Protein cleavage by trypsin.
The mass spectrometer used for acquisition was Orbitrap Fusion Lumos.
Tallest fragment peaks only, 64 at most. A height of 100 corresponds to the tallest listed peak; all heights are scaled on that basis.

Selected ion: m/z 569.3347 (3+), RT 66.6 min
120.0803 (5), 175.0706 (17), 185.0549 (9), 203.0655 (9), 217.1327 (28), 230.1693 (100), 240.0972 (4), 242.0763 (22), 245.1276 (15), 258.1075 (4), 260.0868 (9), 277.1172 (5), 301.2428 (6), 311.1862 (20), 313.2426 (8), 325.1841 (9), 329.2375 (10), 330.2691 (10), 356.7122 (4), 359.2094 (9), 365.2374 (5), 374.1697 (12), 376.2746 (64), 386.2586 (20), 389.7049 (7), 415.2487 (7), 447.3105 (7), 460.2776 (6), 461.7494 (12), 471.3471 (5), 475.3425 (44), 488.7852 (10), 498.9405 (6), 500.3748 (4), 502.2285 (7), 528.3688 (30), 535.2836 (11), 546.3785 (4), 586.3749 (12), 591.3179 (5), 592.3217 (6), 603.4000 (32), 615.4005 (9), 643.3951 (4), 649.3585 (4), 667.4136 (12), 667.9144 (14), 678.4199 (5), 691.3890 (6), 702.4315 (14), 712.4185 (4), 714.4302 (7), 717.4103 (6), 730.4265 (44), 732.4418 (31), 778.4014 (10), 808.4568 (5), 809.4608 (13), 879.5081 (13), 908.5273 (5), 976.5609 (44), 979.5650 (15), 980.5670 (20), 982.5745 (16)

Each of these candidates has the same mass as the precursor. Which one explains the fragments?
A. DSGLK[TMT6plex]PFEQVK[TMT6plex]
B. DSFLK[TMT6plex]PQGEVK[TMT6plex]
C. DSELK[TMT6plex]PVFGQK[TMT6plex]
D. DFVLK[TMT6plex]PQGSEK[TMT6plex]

DSGLK[TMT6plex]PFEQVK[TMT6plex], candidate A. Matched b and y ions per candidate: 11 for A, 3 for B, 2 for C and 2 for D.

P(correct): 99%
Matched peaks:
230.1693  cleaved tag
376.2746  y1
475.3425  y2
730.4265  b5
976.5609  y6
603.4000  y3
732.4418  y4
528.3688  internal GLK[TMT6plex]
217.1327  internal PF-28
242.0763  b3-18
175.0706  a2
245.1276  internal PF
702.4315  a5
667.9144  y7(2+)+i
879.5081  y5
667.4136  y7(2+)
586.3749  y3-17
374.1697  internal PFE
488.7852  y6(2+)
185.0549  b2-18
260.0868  b3
615.4005  internal SGLK[TMT6plex]
203.0655  b2
502.2285  internal PFEQ
714.4302  y4-18
471.3471  internal LK[TMT6plex]
120.0803  immonium F
277.1172  internal FE
712.4185  b5-18
240.0972  internal EQ-18
356.7122  b5-18(2+)
258.1075  internal EQ